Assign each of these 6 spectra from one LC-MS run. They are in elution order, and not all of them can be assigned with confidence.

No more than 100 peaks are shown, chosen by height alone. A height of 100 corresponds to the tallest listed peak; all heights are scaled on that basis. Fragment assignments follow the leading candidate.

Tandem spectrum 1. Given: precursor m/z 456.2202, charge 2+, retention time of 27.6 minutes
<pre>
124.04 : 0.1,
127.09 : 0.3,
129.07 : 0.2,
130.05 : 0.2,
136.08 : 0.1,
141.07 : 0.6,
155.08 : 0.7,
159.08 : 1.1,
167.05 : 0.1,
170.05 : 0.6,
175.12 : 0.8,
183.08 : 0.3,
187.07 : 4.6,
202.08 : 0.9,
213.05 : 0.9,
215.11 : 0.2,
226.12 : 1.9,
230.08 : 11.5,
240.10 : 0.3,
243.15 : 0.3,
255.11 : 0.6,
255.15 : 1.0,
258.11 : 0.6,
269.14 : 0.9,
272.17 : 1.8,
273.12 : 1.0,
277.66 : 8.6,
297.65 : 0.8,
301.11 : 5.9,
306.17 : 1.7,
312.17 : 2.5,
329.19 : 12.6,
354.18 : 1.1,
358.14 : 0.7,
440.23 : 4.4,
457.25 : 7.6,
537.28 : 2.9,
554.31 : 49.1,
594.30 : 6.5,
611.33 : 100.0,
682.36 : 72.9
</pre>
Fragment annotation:
ion	m/z
y1+ +R	175.12
y2+ +P	272.17
y3+ +G	329.19
y5+ +PQ	554.31
y5++	277.66
y6+ +G	611.33
y6++	306.17
y7+ +A	682.36
b2+ +[Carbamyl]-GE	230.08
b3+ +A	301.11
b4+ +G	358.14
y2-NH3+	255.15
y3-NH3+	312.17
y4-NH3+	440.23
y5-NH3+	537.28
y5-NH3++	269.14
y6-NH3+	594.30
y6-NH3++	297.65
a2+	202.08
a3+	273.12
internal GP-CO	127.09
internal AG	129.07
internal GP	155.08
internal PQ	226.12
internal EAG-H2O	240.10
internal EAG	258.11
internal AGPQ	354.18
Proposed peptide: [Carbamyl]-GEAGPQGPR (very likely)

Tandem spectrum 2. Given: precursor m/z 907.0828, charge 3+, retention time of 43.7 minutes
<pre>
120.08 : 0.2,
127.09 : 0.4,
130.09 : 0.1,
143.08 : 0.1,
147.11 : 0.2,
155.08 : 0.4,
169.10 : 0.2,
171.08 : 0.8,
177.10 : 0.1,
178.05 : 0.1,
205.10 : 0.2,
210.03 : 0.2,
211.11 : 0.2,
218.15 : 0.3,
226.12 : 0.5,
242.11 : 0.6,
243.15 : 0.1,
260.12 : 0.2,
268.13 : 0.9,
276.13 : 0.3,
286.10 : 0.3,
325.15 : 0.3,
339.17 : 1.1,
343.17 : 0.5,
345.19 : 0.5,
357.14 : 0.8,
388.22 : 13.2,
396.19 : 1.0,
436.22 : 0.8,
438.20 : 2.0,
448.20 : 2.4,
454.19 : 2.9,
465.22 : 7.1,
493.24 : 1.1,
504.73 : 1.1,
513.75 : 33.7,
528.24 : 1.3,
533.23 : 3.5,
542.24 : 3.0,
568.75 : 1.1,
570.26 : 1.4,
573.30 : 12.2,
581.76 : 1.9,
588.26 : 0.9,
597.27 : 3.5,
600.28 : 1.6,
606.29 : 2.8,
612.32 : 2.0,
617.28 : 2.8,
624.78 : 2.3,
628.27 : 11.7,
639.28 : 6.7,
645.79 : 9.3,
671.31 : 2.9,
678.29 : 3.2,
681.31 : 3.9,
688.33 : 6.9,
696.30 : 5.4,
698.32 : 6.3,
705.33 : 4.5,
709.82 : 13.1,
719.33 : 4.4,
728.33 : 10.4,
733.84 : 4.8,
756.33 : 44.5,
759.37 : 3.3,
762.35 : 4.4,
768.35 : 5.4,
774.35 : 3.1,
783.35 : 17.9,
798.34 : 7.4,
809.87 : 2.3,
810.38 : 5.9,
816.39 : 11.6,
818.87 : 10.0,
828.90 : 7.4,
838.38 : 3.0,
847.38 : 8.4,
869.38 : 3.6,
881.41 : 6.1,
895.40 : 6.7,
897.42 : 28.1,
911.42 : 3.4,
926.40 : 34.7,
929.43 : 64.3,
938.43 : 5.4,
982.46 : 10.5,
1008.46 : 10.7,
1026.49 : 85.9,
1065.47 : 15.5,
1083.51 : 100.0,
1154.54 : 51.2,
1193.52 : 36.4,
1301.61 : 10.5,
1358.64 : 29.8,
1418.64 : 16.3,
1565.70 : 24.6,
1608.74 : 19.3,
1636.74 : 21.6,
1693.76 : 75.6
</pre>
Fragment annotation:
ion	m/z
y1+ +K	147.11
y2+ +A	218.15
y4+ +P[Oxidation]G	388.22
y6+ +GQ	573.30
y7+ +D	688.33
y8+ +A	759.37
y9+ +G	816.39
y10+ +P[Oxidation]	929.43
y10++	465.22
y11+ +P	1026.49
y11++	513.75
y12+ +G	1083.51
y13+ +A	1154.54
y14+ +F	1301.61
y15+ +G	1358.64
y20++	897.42
y22++ +P[Oxidation]G	982.46
b3+ +GAP[Oxidation]	242.11
b6+ +GDR	570.26
b8+ +GE	756.33
b9+ +P[Oxidation]	869.38
b10+ +G	926.40
b12++ +PP[Oxidation]	568.75
b13+ +G	1193.52
b13++	597.27
b14++ +P	645.79
b15++ +A	681.31
b16+ +G	1418.64
b16++	709.82
b17+ +F	1565.70
b17++	783.35
b18+ +A	1636.74
b18++	818.87
b19+ +G	1693.76
b19++	847.38
y1-NH3+	130.09
y10-H2O+	911.42
b13-H2O++	588.26
b17-H2O++	774.35
b18-H2O++	809.87
b19-H2O++	838.38
a8+	728.33
a18+	1608.74
internal GP-CO	127.09
internal P[Oxidation]G-CO	143.08
internal GP	155.08
internal PA	169.10
internal P[Oxidation]G	171.08
internal GF-CO	177.10
internal GF	205.10
internal PP[Oxidation]	211.11
internal GPA	226.12
internal P[Oxidation]GP	268.13
internal AGF	276.13
internal P[Oxidation]GD	286.10
internal GPP[Oxidation]G	325.15
internal P[Oxidation]GPA	339.17
internal RGE	343.17
internal AP[Oxidation]GD	357.14
internal P[Oxidation]GPAG	396.19
internal PP[Oxidation]GPA	436.22
internal P[Oxidation]GPP[Oxidation]G	438.20
internal PP[Oxidation]GAD	454.19
internal PP[Oxidation]GPAG	493.24
internal P[Oxidation]GDRGE	628.27
F immonium	120.08
Proposed peptide: GAP[Oxidation]GDRGEP[Oxidation]GPP[Oxidation]GPAGFAGPP[Oxidation]GADGQP[Oxidation]GAK (likely)

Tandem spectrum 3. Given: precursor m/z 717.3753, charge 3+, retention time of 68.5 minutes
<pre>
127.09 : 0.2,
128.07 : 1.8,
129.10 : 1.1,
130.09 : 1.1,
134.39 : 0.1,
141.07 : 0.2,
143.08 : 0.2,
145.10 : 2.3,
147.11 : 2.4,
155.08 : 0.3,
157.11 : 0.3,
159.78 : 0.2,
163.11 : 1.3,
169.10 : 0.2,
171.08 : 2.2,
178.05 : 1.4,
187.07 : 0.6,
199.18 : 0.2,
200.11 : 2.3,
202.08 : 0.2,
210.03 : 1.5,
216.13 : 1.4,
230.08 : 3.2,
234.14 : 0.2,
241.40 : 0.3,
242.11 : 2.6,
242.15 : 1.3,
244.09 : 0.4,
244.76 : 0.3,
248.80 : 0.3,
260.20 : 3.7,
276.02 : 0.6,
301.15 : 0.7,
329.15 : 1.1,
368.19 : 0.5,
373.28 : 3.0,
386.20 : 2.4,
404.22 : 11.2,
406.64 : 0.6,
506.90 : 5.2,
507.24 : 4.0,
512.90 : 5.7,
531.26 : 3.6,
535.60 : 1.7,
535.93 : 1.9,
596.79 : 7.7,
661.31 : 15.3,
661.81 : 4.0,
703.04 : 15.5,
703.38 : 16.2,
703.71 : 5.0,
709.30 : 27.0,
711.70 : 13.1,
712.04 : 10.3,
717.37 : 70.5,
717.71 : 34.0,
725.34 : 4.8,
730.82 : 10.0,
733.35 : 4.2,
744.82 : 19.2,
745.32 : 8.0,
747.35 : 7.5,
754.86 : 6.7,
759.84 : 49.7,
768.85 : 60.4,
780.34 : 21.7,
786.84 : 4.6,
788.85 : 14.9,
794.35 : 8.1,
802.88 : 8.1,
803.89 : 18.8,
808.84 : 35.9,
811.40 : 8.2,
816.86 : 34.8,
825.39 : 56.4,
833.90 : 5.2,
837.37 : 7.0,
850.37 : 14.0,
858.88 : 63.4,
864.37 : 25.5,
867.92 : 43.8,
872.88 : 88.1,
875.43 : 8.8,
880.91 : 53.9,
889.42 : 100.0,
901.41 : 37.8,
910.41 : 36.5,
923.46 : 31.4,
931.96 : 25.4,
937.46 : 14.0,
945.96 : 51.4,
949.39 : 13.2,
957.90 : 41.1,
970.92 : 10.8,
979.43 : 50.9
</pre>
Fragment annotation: -
Proposed peptide: none found

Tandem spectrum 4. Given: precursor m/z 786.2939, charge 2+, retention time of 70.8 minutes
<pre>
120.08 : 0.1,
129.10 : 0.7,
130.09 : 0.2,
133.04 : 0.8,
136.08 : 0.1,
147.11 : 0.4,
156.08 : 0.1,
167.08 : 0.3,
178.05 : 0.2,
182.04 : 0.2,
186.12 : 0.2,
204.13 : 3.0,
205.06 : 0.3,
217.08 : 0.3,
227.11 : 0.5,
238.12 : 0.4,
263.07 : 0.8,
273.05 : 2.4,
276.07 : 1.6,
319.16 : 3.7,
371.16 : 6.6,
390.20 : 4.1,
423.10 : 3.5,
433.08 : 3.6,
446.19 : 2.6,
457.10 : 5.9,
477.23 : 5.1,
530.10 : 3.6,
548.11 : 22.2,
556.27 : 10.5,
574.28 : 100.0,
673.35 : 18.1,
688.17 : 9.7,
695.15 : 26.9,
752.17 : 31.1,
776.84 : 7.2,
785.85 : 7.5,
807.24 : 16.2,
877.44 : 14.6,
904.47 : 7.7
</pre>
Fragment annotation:
ion	m/z
y1+ +K	147.11
y2+ +G	204.13
y3+ +D	319.16
y4+ +A	390.20
y5+ +S	477.23
y6+ +P	574.28
y7+ +V	673.35
y9+ +GF	877.44
b2+ +C[Pyro-carbamidomethyl]E	273.05
b3+ +C[Carbamidomethyl]	433.08
b4+ +D	548.11
b5+ +M[Oxidation]	695.15
b6+ +G	752.17
y1-H2O+	129.10
y1-NH3+	130.09
y2-H2O+	186.12
y6-H2O+	556.27
b4-H2O+	530.10
b6-CH4SO+	688.17
internal M[Oxidation]G	205.06
internal DM[Oxidation]	263.07
internal C[Carbamidomethyl]D	276.07
internal PSAD	371.16
internal C[Carbamidomethyl]DM[Oxidation]	423.10
F immonium	120.08
C(cam) immonium	133.04
Proposed peptide: C[Pyro-carbamidomethyl]EC[Carbamidomethyl]DM[Oxidation]GFVPSADGK (likely)

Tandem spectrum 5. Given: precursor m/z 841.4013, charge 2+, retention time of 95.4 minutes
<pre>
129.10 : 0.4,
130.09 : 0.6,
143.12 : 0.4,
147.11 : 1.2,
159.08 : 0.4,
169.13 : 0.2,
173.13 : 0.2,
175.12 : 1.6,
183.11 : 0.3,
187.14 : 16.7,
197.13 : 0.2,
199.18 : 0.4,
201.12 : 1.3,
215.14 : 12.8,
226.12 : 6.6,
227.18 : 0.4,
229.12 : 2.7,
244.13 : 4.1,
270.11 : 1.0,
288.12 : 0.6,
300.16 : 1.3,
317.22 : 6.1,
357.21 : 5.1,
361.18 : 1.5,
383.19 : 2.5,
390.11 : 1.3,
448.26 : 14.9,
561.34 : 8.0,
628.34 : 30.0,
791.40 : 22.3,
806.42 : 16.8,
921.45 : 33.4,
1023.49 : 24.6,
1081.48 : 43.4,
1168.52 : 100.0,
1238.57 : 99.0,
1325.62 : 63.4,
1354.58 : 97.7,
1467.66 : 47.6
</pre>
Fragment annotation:
ion	m/z
y1+ +K	147.11
y3+ +GI	317.22
y4+ +M	448.26
y5+ +L	561.34
y7+ +NM	806.42
y8+ +D	921.45
y9+ +C[Carbamidomethyl]	1081.48
y10+ +S	1168.52
y12+ +N[Deamidated]A	1354.58
y13+ +L	1467.66
b2+ +TL	215.14
y1-H2O+	129.10
y1-NH3+	130.09
b2-H2O+	197.13
a2+	187.14
internal AS	159.08
internal LL-CO	199.18
internal LN[Deamidated]-CO	201.12
internal LL	227.18
internal LN[Deamidated]	229.12
internal LN[Deamidated]A	300.16
internal C[Carbamidomethyl]DN	390.11
Proposed peptide: TLLN[Deamidated]ASC[Carbamidomethyl]DNMLMGIK (very likely)

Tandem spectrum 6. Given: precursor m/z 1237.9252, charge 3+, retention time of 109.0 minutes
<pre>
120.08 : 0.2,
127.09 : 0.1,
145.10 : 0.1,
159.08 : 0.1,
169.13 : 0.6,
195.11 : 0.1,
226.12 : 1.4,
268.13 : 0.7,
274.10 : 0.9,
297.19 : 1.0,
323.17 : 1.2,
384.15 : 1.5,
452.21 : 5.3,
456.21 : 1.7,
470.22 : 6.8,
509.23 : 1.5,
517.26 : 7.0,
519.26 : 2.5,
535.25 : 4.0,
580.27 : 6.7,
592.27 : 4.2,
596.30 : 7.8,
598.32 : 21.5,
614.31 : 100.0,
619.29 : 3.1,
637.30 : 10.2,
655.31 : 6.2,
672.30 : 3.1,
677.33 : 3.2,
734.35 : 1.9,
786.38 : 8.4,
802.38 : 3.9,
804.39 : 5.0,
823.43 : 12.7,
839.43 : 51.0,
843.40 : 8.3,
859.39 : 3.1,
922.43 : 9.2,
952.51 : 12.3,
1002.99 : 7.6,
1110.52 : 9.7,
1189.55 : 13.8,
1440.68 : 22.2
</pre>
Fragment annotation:
ion	m/z
y4+	517.26
y5+ +P	614.31
y7+ +PQ	839.43
y8+ +L	952.51
y18++	1002.99
b2+ +TG	159.08
b3+ +D	274.10
b8+	655.31
b11+ +PP[Oxidation]G	922.43
b14+ +P[Oxidation]PG	1189.55
b17+ +PPG	1440.68
y5-H2O+	596.30
b5-H2O+	384.15
b7-H2O+	580.27
b8-H2O+	637.30
b9-H2O+	734.35
internal PP	195.11
internal PQ	226.12
internal GPP[Oxidation]	268.13
internal PQP	323.17
internal P[Oxidation]PGPPG	519.26
internal PP[Oxidation]GP[Oxidation]PG	535.25
F immonium	120.08
Proposed peptide: TGDAGPVGPP[Oxidation]GP[Oxidation]PGPPGP[Oxidation]PGPPSAGFDFSFLPQPP[Oxidation]QEK (long shot); alternatively TGDAGPVGP[Oxidation]PGPP[Oxidation]GPPGP[Oxidation]PGPPSAGFDFSFLPQPP[Oxidation]QEK (long shot); alternatively TGDAGPVGP[Oxidation]PGP[Oxidation]PGPPGPP[Oxidation]GPPSAGFDFSFLPQPP[Oxidation]QEK (long shot)
Too few site-determining ions to place the modification firmly.

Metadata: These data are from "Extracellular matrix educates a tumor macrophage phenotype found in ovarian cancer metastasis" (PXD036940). The sample originates from Homo sapiens. Decellularized tissue sections; ECM enriched, solubilized in 8 M urea, reduced, alkylated, Lys-C and trypsin digested; label-free nanoUPLC-MS/MS (Orbitrap), Mascot search. Sample conditions: clinical group: ovarian cancer metastasis; extract: ECM enrichment, urea solubilization, trypsin digest. Peptides were produced with trypsin as the protease. The data come from Q Exactive.